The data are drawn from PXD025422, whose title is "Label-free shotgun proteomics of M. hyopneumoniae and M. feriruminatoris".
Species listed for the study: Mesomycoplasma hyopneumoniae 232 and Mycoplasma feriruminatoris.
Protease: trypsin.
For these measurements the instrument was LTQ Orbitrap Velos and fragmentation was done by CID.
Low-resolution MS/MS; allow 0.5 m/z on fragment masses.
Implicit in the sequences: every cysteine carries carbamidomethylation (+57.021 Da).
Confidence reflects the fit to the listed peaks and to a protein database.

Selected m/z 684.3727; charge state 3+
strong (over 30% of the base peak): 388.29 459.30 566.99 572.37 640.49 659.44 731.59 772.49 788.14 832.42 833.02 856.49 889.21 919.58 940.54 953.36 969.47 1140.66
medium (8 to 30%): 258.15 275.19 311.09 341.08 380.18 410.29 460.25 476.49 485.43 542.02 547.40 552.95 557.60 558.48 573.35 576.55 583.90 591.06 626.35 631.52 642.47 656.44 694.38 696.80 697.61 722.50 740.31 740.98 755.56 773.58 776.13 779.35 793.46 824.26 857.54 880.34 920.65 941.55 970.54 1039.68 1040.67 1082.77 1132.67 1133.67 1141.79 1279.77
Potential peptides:
* QFNHTEVIYFLSLAIQK	0.99
Formula: C97H147N23O26
Calculated monoisotopic mass: 2050.0888 Da
Backbone bonds with an ion: 10 of 16
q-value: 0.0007
Protein match: NADH oxidase (NOxase) (nox, Q601A3)
Position in protein: 402-418
Species: Mesomycoplasma hyopneumoniae
Precursor neutral mass: 2050.096 Da
Stretches of unproven order: Q1-V7
Ions assigned: 731.59 (b12-H2O++); 640.49 (b10++); 659.44 (y6); 566.99 (b9++); 772.49 (y7); 788.14 (b13-H2O++); 459.30 (y4); 969.47 (b8); 832.42 (b14++); 572.37 (y5); 953.36 (b16++); 889.21 (b15++); 919.58 (y8); 388.29 (y3); 856.49 (b7); 1132.67 (b9); 631.52 (b10-H2O++); 485.43 (b8++); 970.54 (b8 isotope); 740.31 (b6-NH3 or b12++); 1082.77 (y9); 920.65 (y8 isotope); 696.80 (b11++); 773.58 (y7 isotope); 1133.67 (b9 isotope); 258.15 (b2-H2O or y2-NH3); 857.54 (b7 isotope); 476.49 (b8-H2O++); 275.19 (y2); 542.02 (y9++); 1279.77 (b10); 573.35 (y5 isotope)